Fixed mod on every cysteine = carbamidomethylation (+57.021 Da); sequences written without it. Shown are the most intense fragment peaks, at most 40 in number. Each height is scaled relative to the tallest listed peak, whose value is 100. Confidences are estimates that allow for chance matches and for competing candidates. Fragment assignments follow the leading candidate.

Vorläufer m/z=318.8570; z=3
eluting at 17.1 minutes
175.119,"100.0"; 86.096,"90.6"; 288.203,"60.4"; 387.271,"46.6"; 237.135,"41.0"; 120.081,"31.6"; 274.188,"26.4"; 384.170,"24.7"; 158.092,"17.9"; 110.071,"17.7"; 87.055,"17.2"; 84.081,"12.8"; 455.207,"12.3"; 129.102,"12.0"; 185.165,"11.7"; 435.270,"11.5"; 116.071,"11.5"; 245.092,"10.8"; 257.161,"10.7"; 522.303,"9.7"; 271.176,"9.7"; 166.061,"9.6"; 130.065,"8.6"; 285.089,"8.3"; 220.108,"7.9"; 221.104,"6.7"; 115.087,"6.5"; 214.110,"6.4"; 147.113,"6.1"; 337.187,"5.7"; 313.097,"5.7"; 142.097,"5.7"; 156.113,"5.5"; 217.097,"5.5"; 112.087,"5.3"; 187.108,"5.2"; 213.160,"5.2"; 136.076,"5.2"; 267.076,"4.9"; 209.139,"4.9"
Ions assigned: 175.12 = y1 +R; 274.19 = y2 +V; 387.27 = y3 +I; 237.14 = b2 +VH; 384.17 = b3 +M[+15.9949]; 455.21 = b4 +A; 158.09 = y1-NH3; 257.16 = y2-NH3; 209.14 = a2; 185.17 = int. IV-CO; 213.16 = int. IV; 86.10 = Imm-L/I; 110.07 = Imm-H; 112.09 = Imm-R-NH3
Best hit: VHM[+15.9949]AIIVR
Probability: 0.99
PTMs: oxidation on M3
Calculated monoisotopic mass: 953.5481 Da
Mass error: +1.2 ppm
Share of listed intensity explained: 59%
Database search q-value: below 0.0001
Protein match: Ribosomal protein RPL23 (RPL23, A0A125YJR7)
Residues: 75-82
Species: Toxoplasma gondii
Measured neutral mass: 953.549 Da

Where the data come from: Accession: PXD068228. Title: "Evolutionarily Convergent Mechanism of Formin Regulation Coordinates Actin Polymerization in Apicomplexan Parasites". The sample originates from Toxoplasma gondii ME49. Recorded for this sample: strain: ME49; extract: in-gel tryptic digest. Protease used: trypsin. Data acquired on Orbitrap Eclipse.